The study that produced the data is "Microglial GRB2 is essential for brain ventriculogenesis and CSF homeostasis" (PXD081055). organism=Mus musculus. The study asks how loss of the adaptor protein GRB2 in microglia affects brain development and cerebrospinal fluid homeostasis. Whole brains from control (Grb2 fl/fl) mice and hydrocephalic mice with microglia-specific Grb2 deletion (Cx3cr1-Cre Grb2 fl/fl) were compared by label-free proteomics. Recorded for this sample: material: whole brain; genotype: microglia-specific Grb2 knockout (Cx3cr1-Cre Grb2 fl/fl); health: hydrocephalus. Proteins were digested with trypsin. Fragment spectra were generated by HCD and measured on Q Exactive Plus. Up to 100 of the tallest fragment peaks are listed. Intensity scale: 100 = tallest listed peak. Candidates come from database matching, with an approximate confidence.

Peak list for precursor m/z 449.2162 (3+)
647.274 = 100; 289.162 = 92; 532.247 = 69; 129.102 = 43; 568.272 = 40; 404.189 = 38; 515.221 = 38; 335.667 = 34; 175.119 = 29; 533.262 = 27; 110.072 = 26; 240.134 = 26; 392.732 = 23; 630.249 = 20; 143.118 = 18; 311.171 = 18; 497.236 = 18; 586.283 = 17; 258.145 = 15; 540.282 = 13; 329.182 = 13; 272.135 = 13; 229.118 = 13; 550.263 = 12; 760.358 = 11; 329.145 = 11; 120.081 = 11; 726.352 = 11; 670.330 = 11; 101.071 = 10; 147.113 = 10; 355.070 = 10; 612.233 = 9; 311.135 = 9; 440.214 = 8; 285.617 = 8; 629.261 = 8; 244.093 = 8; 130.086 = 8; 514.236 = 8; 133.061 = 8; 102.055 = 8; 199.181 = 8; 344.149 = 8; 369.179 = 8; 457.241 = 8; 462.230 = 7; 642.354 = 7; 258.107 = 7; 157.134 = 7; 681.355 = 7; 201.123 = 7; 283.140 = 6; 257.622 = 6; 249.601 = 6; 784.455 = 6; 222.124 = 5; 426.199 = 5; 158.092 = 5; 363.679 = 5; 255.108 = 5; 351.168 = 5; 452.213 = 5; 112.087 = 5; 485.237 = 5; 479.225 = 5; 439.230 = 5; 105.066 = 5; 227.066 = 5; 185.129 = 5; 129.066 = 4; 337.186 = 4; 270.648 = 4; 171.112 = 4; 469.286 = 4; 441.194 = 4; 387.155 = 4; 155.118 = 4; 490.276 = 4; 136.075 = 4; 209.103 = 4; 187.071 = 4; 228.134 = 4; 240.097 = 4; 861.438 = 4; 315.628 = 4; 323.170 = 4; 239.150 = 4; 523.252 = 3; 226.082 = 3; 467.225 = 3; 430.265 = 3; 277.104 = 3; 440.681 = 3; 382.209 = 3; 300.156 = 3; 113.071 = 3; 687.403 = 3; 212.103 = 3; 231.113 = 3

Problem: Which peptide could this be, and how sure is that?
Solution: EKEGAALDQDNR [confident]

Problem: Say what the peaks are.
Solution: {"101.07": "imm. Q", "102.06": "a_1", "112.09": "imm. R-NH3", "129.07": "internal GA", "157.13": "internal AL-CO", "158.09": "y_1-NH3", "175.12": "y_1", "185.13": "internal AL", "187.07": "internal EG", "201.12": "internal LD-CO", "229.12": "internal LD", "240.10": "internal EGA-H2O", "240.13": "b_2-H2O", "244.09": "internal DQ", "257.62": "y_4-H2O^2", "258.11": "internal EGA", "258.15": "b_2", "272.14": "y_2-NH3", "289.16": "y_2", "300.16": "internal ALD", "315.63": "y_5-NH3^2", "329.15": "internal EGAA", "369.18": "b_3-H2O", "404.19": "y_3", "426.20": "b_4-H2O", "497.24": "b_5-H2O", "514.24": "y_4-H2O", "515.22": "y_4-NH3", "532.25": "y_4", "568.27": "b_6-H2O", "586.28": "b_6", "629.26": "y_5-H2O", "630.25": "y_5-NH3", "647.27": "y_5", "681.36": "b_7-H2O", "760.36": "y_6"}

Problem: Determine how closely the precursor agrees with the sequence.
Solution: A theoretical m/z of 449.2163 puts the error at -0.1 ppm.